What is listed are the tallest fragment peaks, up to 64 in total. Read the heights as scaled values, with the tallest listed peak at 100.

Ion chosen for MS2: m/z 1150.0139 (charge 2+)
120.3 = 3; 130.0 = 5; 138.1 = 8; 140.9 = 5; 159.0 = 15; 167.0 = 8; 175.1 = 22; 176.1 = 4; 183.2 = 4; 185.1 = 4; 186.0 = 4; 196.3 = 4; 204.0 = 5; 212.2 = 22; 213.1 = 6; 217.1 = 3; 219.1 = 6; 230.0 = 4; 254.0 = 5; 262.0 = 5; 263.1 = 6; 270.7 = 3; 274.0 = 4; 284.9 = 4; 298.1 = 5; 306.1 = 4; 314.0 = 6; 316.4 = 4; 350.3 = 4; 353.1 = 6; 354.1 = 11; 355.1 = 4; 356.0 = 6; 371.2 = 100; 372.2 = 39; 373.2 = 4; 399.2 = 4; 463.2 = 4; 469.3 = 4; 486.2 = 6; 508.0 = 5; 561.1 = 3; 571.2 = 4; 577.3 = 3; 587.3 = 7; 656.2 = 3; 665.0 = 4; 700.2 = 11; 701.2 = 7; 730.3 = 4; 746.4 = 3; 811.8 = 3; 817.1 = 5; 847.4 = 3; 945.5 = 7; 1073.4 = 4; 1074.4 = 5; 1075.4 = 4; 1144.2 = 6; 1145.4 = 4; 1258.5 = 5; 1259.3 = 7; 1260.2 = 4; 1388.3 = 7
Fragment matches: b2-H2O (140.9); y1 (175.1); b3-H2O (212.2); b3 (230.0); y2 (274.0); y3-H2O (353.1); y3-NH3 (354.1); y3-NH3 isotope (355.1); y3 (371.2); a5 (463.2); y4 (486.2); b6-NH3 (561.1); y5 (587.3); y6 (700.2); y9 (1073.4); y11 (1259.3); y11 isotope (1260.2)
Interpretation: ASAFNSWFEN(deam)AEEDLTDPVR (confidence 75%) or ASAFN(deam)SWFENAEEDLTDPVR (confidence 10%)
The peaks do not settle the modification site.
From protein: Spectrin alpha chain, non-erythrocytic 1 (SPTAN1, Q13813)
Protein positions: 2100-2119
Protein's organism: Homo sapiens

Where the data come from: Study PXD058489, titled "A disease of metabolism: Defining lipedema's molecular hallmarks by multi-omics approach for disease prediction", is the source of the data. Derived from Homo sapiens. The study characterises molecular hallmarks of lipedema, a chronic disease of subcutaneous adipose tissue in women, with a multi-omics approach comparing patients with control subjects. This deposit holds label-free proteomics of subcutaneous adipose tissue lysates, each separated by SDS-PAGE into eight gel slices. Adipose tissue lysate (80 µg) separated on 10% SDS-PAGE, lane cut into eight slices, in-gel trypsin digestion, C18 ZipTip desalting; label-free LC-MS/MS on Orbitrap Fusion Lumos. Conditions of this sample: run type: fraction series; material: subcutaneous adipose tissue; fraction: gel slice 1. Protease: trypsin. Instrument | Orbitrap Fusion Lumos. Low-resolution MS/MS; allow 0.5 m/z on fragment masses.